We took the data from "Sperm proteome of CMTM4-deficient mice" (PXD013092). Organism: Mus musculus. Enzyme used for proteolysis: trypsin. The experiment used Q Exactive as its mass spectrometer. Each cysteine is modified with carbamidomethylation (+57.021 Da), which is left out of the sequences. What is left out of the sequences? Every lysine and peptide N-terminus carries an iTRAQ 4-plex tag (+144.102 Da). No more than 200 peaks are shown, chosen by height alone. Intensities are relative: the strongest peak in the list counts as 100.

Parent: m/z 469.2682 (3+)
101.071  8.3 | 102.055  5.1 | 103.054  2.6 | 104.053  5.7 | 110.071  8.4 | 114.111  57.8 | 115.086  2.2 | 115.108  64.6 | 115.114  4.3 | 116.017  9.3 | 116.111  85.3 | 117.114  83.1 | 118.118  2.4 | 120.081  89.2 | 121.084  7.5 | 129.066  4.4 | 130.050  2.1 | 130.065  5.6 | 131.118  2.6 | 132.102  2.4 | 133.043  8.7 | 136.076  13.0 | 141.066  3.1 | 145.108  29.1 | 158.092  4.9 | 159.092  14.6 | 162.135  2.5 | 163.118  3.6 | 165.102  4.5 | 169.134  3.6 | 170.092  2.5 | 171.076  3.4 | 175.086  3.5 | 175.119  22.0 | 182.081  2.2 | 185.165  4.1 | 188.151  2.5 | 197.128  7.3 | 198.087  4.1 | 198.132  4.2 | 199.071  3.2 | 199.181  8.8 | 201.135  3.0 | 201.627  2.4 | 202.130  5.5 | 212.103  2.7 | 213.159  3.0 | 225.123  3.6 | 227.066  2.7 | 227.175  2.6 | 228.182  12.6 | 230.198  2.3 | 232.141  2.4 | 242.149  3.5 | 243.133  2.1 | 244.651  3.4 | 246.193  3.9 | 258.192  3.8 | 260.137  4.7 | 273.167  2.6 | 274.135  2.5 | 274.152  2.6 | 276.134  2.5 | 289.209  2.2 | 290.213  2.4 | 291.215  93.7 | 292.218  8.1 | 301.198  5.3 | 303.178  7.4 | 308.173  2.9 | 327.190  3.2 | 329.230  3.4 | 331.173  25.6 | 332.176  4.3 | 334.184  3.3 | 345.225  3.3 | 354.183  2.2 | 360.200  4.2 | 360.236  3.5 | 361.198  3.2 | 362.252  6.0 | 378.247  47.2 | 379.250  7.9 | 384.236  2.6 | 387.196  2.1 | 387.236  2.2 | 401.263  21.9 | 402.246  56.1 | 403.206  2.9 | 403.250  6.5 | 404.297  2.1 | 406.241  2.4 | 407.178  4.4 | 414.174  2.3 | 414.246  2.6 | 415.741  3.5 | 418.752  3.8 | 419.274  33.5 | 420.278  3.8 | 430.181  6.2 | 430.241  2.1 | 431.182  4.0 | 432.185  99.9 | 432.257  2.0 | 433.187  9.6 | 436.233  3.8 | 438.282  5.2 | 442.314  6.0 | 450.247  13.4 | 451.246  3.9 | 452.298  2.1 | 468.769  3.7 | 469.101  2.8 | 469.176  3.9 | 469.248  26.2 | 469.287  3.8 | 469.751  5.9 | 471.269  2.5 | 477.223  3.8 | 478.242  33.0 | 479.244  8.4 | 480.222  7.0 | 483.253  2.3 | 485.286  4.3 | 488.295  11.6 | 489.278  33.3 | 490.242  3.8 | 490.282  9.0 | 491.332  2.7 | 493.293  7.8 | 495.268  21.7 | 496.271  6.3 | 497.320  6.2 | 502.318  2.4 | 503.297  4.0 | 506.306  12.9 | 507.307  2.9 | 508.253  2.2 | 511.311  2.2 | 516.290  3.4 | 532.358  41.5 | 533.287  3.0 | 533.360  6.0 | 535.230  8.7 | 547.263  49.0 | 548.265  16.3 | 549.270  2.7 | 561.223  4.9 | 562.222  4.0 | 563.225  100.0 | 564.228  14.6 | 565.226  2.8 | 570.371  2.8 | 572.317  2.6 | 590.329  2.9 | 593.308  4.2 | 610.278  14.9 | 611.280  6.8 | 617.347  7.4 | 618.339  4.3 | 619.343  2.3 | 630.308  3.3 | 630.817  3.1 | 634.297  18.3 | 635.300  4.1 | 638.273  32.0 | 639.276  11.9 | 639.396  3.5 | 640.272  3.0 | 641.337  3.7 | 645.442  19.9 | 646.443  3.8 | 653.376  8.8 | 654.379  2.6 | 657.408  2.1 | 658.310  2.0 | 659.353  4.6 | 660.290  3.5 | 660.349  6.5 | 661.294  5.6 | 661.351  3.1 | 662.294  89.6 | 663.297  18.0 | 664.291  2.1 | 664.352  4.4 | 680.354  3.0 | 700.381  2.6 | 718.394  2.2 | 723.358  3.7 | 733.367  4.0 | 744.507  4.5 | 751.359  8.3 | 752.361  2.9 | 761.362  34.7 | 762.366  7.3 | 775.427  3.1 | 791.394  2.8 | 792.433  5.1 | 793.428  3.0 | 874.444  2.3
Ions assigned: 563.225 = b4; 432.185 = b3; 291.215 = y1; 662.294 = b5; 116.111 = reporter ion; 117.114 = reporter ion; 115.108 = reporter ion; 114.111 = reporter ion; 402.246 = y2-NH3; 532.358 = y3; 761.362 = b6; 419.274 = y2; 145.108 = cleaved tag; 401.263 = y2-H2O; 645.442 = y4; 634.297 = a5; 663.297 = b5 13C; 564.228 = b4 13C; 433.187 = b3 13C; 199.181 = LL-CO internal; 535.230 = a4; 101.071 = imm. Q; 292.218 = y1 13C; 762.366 = b6 13C; 403.250 = y2-NH3 13C; 533.360 = y3 13C; 104.053 = imm. M; 260.137 = b1; 744.507 = y5; 115.114 = reporter ion; 635.300 = a5 13C; 185.165 = VL-CO internal; 733.367 = a6; 646.443 = y4 13C; 420.278 = y2 13C; 242.149 = LQ internal; 213.159 = VL internal; 565.226 = b4 13C2; 227.175 = LL internal; 201.627 = y2-NH3(2+); 232.141 = a1; 118.118 = reporter ion 13C; 414.174 = b3-H2O; 874.444 = b7
Proposed peptide: DGDMVVLLQK - high
Modified residues: only the fixed ones; Precursor mass error: -4.4 ppm; Matched intensity: 51%; Protein match: Protein DDI1 homolog 1 (Ddi1, Q9DAF3); Taxon: Mus musculus; Order taken from the database: G2-D3